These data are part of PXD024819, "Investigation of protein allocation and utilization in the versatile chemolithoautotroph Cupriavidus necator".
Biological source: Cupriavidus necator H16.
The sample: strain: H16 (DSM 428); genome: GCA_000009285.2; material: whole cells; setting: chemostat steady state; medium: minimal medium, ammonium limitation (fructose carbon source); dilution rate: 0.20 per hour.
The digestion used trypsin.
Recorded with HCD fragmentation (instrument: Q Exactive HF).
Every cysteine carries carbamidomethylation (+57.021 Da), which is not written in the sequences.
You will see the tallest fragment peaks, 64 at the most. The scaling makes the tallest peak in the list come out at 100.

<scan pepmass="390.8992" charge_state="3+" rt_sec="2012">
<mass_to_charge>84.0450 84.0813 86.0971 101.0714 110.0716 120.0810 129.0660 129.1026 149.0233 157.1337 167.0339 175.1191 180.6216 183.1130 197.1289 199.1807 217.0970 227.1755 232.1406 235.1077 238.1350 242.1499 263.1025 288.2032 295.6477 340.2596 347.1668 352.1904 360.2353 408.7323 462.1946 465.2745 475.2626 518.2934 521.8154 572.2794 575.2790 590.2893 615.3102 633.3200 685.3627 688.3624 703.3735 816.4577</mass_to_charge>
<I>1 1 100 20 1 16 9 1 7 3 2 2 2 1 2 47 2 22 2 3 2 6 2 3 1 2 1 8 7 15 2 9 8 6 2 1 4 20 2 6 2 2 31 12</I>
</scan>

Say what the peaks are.
86.0971: Imm-L/I, 199.1807: internal II-CO, 703.3735: y6, 227.1755: internal II, 101.0714: a2, 590.2893: y5, 408.7323: y7++, 816.4577: y7, 129.0660: b2, 465.2745: y8++, 352.1904: y6++, 475.2626: y4, 360.2353: y3, 242.1499: b3, 685.3627: y6-H2O, 180.6216: y3++, 521.8154: y9++, 238.1350: y4++, 340.2596: internal III, 295.6477: y5++, 84.0813: Imm-K-NH3, 572.2794: y5-H2O, 129.1026: y1-H2O

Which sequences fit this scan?
#1 GAIIILDDGRK [very strong, 99%]

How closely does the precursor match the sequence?
The calculated m/z equals 390.8996; accordingly, the error equals -0.9 ppm.

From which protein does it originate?
4-hydroxybutyrate dehydrogenase (gbd, Q59104), residues 149 to 159 (shared; other genes: 2).

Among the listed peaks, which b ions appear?
b2 and b3.

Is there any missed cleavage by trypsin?
After R10; 1 in total.